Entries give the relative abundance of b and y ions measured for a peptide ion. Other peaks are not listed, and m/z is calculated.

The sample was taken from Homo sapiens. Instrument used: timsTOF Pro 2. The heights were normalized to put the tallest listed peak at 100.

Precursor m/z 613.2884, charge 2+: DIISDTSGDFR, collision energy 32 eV
<peaks>
997.458:100.00 = y9
322.187:80.96 = y2
884.374:77.64 = y8
229.118:61.33 = b2
797.342:53.17 = y7
682.315:52.88 = y6
342.202:52.59 = b3
494.236:49.24 = y4
581.268:40.80 = y5
429.234:32.03 = b4
645.309:32.03 = b6
544.261:21.75 = b5
437.214:17.22 = y3
</peaks>

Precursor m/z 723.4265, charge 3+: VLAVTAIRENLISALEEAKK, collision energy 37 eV
<peaks>
494.787:100.00 = y9(2+)
875.483:96.78 = y8
807.465:85.21 = y14(2+)
438.245:83.35 = y8(2+)
842.983:80.57 = y15(2+)
943.041:64.36 = y17(2+)
604.330:61.13 = y5
953.578:60.21 = b9
988.567:58.35 = y9
1035.102:56.93 = y19(2+)
475.287:56.49 = y4
1011.583:53.22 = b19(2+)
1067.621:53.22 = b10
893.507:52.78 = y16(2+)
978.560:52.78 = y18(2+)
717.414:49.54 = y6
284.197:43.07 = b3
477.293:36.11 = b9(2+)
555.350:30.57 = b6
788.451:25.46 = y7
1180.705:21.30 = b11
</peaks>

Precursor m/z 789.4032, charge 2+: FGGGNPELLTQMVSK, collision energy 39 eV
<peaks>
1145.623:100.00 = y10
806.444:77.73 = y7
693.360:74.27 = y6
433.183:62.30 = b5
919.528:45.07 = y8
464.254:41.38 = y4
772.362:35.60 = b8
592.312:29.79 = y5
659.278:29.39 = b7
530.236:29.00 = b6
1114.553:25.34 = b11
1316.688:21.67 = y12
1430.731:21.08 = y14
1259.666:20.69 = y11
319.140:20.51 = b4
234.145:20.12 = y2
1048.571:19.53 = y9
333.213:19.35 = y3
986.494:19.35 = b10
1431.694:17.99 = b14
262.119:15.66 = b3
1245.593:14.70 = b12
885.446:14.32 = b9
1344.662:14.32 = b13
1373.709:11.22 = y13
</peaks>

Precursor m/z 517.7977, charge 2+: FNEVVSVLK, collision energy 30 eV
<peaks>
589.298:100.00 = b5
391.161:76.37 = b3
773.477:55.57 = y7
262.119:48.95 = b2
545.366:43.07 = y5
887.520:41.31 = y8
644.434:39.94 = y6
446.297:37.50 = y4
359.265:26.73 = y3
490.230:22.91 = b4
775.398:12.84 = b7
</peaks>

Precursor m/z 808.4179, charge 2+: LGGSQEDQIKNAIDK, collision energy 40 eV
<peaks>
560.304:100.00 = y5
1173.611:83.20 = y10
687.294:71.34 = b7
375.224:68.55 = y3
929.541:48.95 = y8
928.437:43.36 = b9
801.483:37.77 = y7
</peaks>

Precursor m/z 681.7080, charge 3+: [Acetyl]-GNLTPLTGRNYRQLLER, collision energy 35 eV
<peaks>
530.330:100.00 = y4
858.979:63.57 = y14(2+)
808.455:62.06 = y13(2+)
327.166:53.91 = b3
693.368:49.07 = b12(2+)
638.351:40.89 = b6
757.397:34.94 = b13(2+)
615.317:28.61 = b11(2+)
</peaks>

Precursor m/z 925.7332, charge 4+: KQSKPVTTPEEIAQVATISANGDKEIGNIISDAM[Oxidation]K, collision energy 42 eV
<peaks>
567.244:100.00 = y5
1126.100:93.99 = b22(2+)
846.417:89.01 = y16(2+)
1183.614:81.98 = b23(2+)
669.867:79.00 = b12(2+)
854.467:77.98 = b16(2+)
613.325:75.98 = b11(2+)
769.457:74.51 = b7
705.385:69.48 = b13(2+)
1032.518:68.02 = y20(2+)
946.475:64.50 = y18(2+)
793.412:63.48 = y7
1225.642:63.48 = b11
818.949:62.50 = b15(2+)
1415.711:62.50 = y27(2+)
1082.052:60.01 = y21(2+)
1620.790:54.49 = y15
769.415:54.00 = b14(2+)
472.288:53.52 = b4
480.212:53.52 = y4
1146.081:52.00 = y22(2+)
907.455:45.00 = y8
1367.184:44.51 = y26(2+)
1097.589:41.50 = b21(2+)
1206.604:40.99 = y11
365.185:39.50 = y3
870.504:35.01 = b8
904.991:31.49 = b17(2+)
810.898:28.00 = y15(2+)
1096.600:14.00 = b10
</peaks>